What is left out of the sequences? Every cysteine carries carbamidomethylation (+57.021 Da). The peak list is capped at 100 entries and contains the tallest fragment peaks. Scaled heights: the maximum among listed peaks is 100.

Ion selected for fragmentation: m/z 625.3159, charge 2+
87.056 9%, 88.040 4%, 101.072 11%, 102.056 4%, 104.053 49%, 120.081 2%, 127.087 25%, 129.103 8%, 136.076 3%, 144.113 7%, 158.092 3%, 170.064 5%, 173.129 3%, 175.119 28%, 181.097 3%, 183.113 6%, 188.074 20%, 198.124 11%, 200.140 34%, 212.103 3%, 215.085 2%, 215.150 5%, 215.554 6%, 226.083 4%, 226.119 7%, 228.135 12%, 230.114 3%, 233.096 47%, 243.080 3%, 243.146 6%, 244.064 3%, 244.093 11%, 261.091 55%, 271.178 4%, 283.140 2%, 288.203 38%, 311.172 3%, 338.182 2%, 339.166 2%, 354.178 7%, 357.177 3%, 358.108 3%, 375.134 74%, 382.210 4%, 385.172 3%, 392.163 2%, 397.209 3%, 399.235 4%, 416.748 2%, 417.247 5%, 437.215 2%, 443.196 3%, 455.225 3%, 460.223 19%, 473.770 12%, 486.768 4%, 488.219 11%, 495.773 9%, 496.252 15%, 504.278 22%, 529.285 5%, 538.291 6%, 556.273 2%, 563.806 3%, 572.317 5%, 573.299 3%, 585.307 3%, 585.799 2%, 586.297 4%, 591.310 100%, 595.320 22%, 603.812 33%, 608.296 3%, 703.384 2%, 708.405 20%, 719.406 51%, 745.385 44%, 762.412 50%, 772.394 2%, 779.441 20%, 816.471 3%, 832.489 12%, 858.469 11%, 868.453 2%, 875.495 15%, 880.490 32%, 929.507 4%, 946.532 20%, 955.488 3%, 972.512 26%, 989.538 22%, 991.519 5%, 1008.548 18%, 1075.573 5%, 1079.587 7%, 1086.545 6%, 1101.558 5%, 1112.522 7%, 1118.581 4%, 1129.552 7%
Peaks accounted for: 87.056 immonium N, 102.056 immonium E, 104.053 immonium M, 158.092 y1-NH3, 175.119 y1, 200.140 NI-CO internal, 226.083 EN-H2O internal, 228.135 NI internal, 233.096 a2, 243.080 b2-H2O, 244.093 EN internal, 261.091 b2, 271.178 y2-NH3, 288.203 y2, 339.166 ENI-H2O internal, 357.177 ENI internal, 358.108 b3-NH3, 375.134 b3, 399.235 y3-H2O, 417.247 y3, 460.223 a4, 488.219 b4, 504.278 y4, 573.299 y5-H2O, 591.310 y5, 745.385 y6-NH3, 762.412 y6, 858.469 y7-NH3, 875.495 y7, 972.512 y8-NH3, 989.538 y8, 1101.558 y9-NH3, 1118.581 y9
Interpretation: MENIK(carb)SSEIR
How sure: strong
Competing matches: none in contention
Modified residues: carbamylation on K5
Formula: C50H88N16O19S
Precursor error: +3.2 ppm
Matched intensity: 57%
Bond coverage: 9 of 9
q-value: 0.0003
Precursor neutral mass: 1248.617 Da

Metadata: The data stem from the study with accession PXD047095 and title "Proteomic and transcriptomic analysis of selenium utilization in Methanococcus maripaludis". The sample was prepared from Methanococcus maripaludis. The sample: strain: JJ (DSM 2067); genome: CP026606; material: cells; medium: McSe medium. Digestion: trypsin. Recorded with HCD fragmentation (instrument: Q Exactive).